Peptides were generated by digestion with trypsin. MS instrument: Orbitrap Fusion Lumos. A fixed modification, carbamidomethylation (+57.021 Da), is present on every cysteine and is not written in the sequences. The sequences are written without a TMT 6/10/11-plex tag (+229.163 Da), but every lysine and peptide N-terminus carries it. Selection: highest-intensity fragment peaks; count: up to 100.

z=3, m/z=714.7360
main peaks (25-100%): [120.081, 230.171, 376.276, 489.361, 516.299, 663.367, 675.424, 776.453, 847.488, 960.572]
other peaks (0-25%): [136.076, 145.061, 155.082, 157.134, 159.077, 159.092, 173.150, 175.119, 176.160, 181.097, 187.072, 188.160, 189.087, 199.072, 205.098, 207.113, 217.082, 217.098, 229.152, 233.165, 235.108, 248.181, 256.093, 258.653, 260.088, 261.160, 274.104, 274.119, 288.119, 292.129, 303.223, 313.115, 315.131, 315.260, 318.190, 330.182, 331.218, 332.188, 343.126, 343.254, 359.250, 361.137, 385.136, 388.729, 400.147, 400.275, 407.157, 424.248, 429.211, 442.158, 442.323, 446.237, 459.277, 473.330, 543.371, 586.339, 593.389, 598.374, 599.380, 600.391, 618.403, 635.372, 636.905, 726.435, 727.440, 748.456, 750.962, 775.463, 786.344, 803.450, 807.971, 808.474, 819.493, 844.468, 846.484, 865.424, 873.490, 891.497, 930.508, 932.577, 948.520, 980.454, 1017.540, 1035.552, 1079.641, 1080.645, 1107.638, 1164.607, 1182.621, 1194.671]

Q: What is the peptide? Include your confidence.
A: TQGFLALFSGDTGEIK (99%)

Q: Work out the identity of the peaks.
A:
* 376.276 = y1 +K
* 489.361 = y2 +I
* 618.403 = y3 +E
* 675.424 = y4 +G
* 891.497 = y6 +DT
* 948.520 = y7 +G
* 1035.552 = y8 +S
* 1182.621 = y9 +F
* 331.218 = b1 +T
* 459.277 = b2 +Q
* 516.299 = b3 +G
* 663.367 = b4 +F
* 776.453 = b5 +L
* 847.488 = b6 +A
* 960.572 = b7 +L
* 1107.638 = b8 +F
* 1194.671 = b9 +S
* 359.250 = y1-NH3
* 600.391 = y3-H2O
* 873.490 = y6-H2O
* 930.508 = y7-H2O
* 1017.540 = y8-H2O
* 1164.607 = y9-H2O
* 303.223 = a1
* 635.372 = a4
* 748.456 = a5
* 819.493 = a6
* 932.577 = a7
* 1079.641 = a8
* 145.061 = internal SG
* 159.077 = internal TG
* 187.072 = internal GE
* 189.087 = internal DT-CO
* 199.072 = internal DT-H2O
* 205.098 = internal GF
* 207.113 = internal FS-CO
* 217.082 = internal DT
* 217.098 = internal FS-H2O
* 233.165 = internal FL-CO
* 235.108 = internal FS
* 256.093 = internal GDT-H2O
* 260.088 = internal SGD
* 261.160 = internal FL
* 274.104 = internal GDT
* 274.119 = internal FSG-H2O
* 288.119 = internal TGE
* 292.129 = internal FSG
* 361.137 = internal SGDT
* 407.157 = internal FSGD
* 446.237 = internal QGFL
* 120.081 = immonium F
* 230.171 = cleaved tag
* 1080.645 = a8 isotope

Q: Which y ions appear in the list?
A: y1, y2, y3, y4, y6, y7, y8 and y9.